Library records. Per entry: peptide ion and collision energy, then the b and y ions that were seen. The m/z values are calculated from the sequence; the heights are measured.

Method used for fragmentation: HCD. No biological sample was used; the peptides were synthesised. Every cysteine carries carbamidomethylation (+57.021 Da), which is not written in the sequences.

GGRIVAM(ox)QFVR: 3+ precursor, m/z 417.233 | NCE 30
  [554.341,100] "b6"
  [549.314,81] "y4"
  [421.256,72] "y3"
  [483.304,44] "b5"
  [175.119,43] "y1"
  [274.187,41] "y2"
  [384.235,22] "b4"
  [271.151,17] "b3"
  [701.376,16] "b7"
  [696.350,9] "y5"
  [351.192,6] "b7²⁺"
  [242.156,5] "b5²⁺"
  [277.674,5] "b6²⁺"
  [767.387,5] "y6"
  [829.435,3] "b8"
  [348.679,2] "y5²⁺"

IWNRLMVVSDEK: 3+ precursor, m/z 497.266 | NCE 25
  [688.853,100] "y11²⁺"
  [595.814,69] "y10²⁺"
  [147.113,19] "y1"
  [577.283,17] "y5"
  [276.155,15] "y2"
  [676.351,15] "y6"
  [478.214,13] "y4"
  [814.439,10] "b6"
  [913.508,7] "b7"
  [300.171,6] "b2"
  [683.399,6] "b5"
  [407.723,5] "b6²⁺"
  [570.315,4] "b4"
  [285.661,3] "b4²⁺"
  [342.203,3] "b5²⁺"
  [457.257,3] "b7²⁺"
  [807.392,3] "y7"
  [289.145,2] "y5²⁺"
  [391.182,2] "y3"
  [538.792,2] "y9²⁺"
  [506.792,1] "b8²⁺"

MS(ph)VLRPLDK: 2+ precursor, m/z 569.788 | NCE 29
  [147.113,100] "y1"
  [472.277,99] "y4"
  [741.462,89] "y6"
  [628.378,54] "y5"
  [262.140,52] "y2"
  [840.530,29] "y7"
  [420.769,27] "y7²⁺"
  [504.268,15] "y8²⁺"
  [299.046,10] "b2"
  [1007.529,8] "y8"

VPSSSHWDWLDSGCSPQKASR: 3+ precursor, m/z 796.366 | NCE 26
  [1095.985,100] "y19²⁺"
  [539.259,68] "y10²⁺"
  [686.394,52] "y6"
  [1144.511,44] "y20²⁺"
  [1192.537,44] "y11"
  [896.907,40] "y15²⁺"
  [746.354,32] "y13²⁺"
  [965.437,32] "y16²⁺"
  [773.426,28] "y7"
  [343.701,24] "y6²⁺"
  [896.390,24] "b8"
  [990.479,24] "y9"
  [1052.469,24] "y18²⁺"
  [1077.511,24] "y10"
  [596.772,20] "y11²⁺"
  [803.868,20] "y14²⁺"
  [933.457,20] "y8"
  [1008.953,20] "y17²⁺"
  [653.314,16] "y12²⁺"
  [1310.580,16] "b11"
  [197.128,12] "b2"
  [333.188,12] "y3"
  [387.217,12] "y7²⁺"
  [467.232,12] "y8²⁺"
  [495.743,12] "y9²⁺"
  [595.283,12] "b6"
  [655.794,12] "b11²⁺"
  [1082.469,12] "b9"
  [262.151,8] "y2"
  [461.283,8] "y4"
  [541.738,8] "b9²⁺"
  [589.342,8] "y5"
  [781.363,8] "b7"
  [1195.553,8] "b10"
  [1305.622,8] "y12"
  [175.119,4] "y1"
  [284.160,4] "b3"
  [458.225,4] "b5"
  [1454.634,4] "b13"
  [1701.696,4] "b15"

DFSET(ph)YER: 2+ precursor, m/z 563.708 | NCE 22
  [864.313,100] "y6"
  [263.103,42] "b2"
  [432.660,22] "y6²⁺"
  [777.281,14] "y5"
  [506.195,10] "y7²⁺"
  [175.119,9] "y1"
  [648.239,9] "y4"
  [350.135,7] "b3"
  [304.162,5] "y2"
  [467.225,5] "y3"

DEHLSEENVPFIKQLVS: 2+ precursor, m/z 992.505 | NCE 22
  [939.983,100] "b16²⁺"
  [1053.448,67] "b9"
  [890.449,60] "b15²⁺"
  [931.561,44] "y8"
  [574.356,20] "y5"
  [833.907,19] "b14²⁺"
  [870.470,14] "y15²⁺"
  [495.220,12] "b4"
  [382.136,9] "b3"
  [954.380,9] "b8"
  [1410.654,8] "b12"
  [934.991,7] "y16²⁺"
  [840.337,6] "b7"
  [446.261,5] "y4"
  [711.294,5] "b6"
  [582.252,4] "b5"
  [687.440,3] "y6"
  [1297.570,3] "b11"
  [1030.630,2] "y9"
  [1144.672,2] "y10"
  [1538.749,2] "b13"
  [769.878,1] "b13²⁺"
  [1273.715,1] "y11"
  [1489.790,1] "y13"

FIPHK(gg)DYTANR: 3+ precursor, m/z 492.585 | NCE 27
  [608.297,100] "y9²⁺"
  [559.771,11] "y8²⁺"
  [981.475,6] "y7"
  [261.160,5] "b2"
  [461.247,4] "y4"
  [360.199,3] "y3"
  [624.310,3] "y5"
  [739.337,3] "y6"
  [664.839,2] "y10²⁺"

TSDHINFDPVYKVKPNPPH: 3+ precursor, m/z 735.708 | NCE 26
  [638.364,100] "y11²⁺"
  [930.395,61] "b8"
  [350.182,46] "y3"
  [826.433,27] "y14²⁺"
  [441.173,22] "b4"
  [788.441,22] "y7"
  [561.278,21] "y5"
  [156.077,19] "y1"
  [554.257,19] "b5"
  [253.130,18] "y2"
  [540.303,18] "y9²⁺"
  [689.373,18] "y6"
  [882.975,18] "y15²⁺"
  [928.471,18] "b16²⁺"
  [758.875,15] "b13²⁺"
  [1079.600,15] "y9"
  [1126.516,15] "b10"
  [514.228,12] "b9²⁺"
  [916.536,12] "y8"
  [465.701,10] "b8²⁺"
  [668.300,7] "b6"
  [815.368,7] "b7"
  [822.923,7] "b14²⁺"
  [1289.580,7] "b11"
  [458.772,6] "y8²⁺"
  [769.412,6] "y13²⁺"
  [976.997,6] "b17²⁺"
  [563.762,4] "b10²⁺"
  [645.293,3] "b11²⁺"
  [709.341,3] "b12²⁺"
  [1025.523,3] "b18²⁺"
  [1027.448,3] "b9"
  [1275.721,3] "y11"
  [394.724,1] "y7²⁺"
  [871.449,1] "b15²⁺"
  [951.505,1] "y16²⁺"

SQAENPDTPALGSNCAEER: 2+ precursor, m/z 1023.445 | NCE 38
  [1203.542,100] "y11"
  [216.098,58] "b2"
  [922.368,51] "y8"
  [1516.670,35] "y14"
  [1304.590,33] "y12"
  [287.135,32] "b3"
  [1035.452,23] "y9"
  [304.162,17] "y2"
  [416.178,13] "b4"
  [1106.490,12] "y10"
  [175.119,11] "y1"
  [865.347,11] "y7"
  [664.272,7] "y5"
  [778.315,7] "y6"
  [1419.617,7] "y13"
  [504.241,6] "y4"
  [530.221,5] "b5"
  [602.275,5] "y11²⁺"
  [433.204,4] "y3"
  [1630.713,4] "y15"
  [843.348,3] "b8"
  [758.838,1] "y14²⁺"
  [1613.686,1] "b16"